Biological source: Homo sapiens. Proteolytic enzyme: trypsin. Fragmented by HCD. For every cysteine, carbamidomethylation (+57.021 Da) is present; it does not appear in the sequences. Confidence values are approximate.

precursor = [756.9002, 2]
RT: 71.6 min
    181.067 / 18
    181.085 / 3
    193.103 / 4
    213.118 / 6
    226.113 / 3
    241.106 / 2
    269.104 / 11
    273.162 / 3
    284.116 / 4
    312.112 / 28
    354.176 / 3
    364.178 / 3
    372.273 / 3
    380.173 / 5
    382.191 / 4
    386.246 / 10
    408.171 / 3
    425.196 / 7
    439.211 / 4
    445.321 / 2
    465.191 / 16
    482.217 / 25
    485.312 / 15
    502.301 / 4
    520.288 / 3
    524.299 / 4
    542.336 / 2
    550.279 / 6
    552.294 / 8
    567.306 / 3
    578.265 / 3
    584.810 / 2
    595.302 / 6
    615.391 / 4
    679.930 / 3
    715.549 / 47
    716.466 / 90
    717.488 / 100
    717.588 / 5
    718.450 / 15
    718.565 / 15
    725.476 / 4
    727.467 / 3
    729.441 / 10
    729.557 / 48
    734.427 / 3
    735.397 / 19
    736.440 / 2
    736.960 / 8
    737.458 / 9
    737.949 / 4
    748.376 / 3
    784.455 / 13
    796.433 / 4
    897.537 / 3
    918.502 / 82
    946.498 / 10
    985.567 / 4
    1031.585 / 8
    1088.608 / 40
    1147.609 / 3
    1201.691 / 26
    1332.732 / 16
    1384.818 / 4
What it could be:
1. (+43.01)-HMLGLPSTLFTPR: 0.99
Modifications: carbamylation on the N-terminus; Theoretical neutral mass: 1511.7919 Da; Mass error: -4.0 ppm; Share of listed intensity explained: 30%; Precursor neutral mass: 1511.786 Da; Order not fixed by the main ion series: P6-L9, F10-R13
Marked peaks: y8 (918.50); y10 (1088.61); b2 (312.11); y11 (1201.69); b4 (482.22); y12 (1332.73); y9 (1031.59); b3 (425.20); b5 (595.30); a2 (284.12); a5 (567.31); y4 (520.29)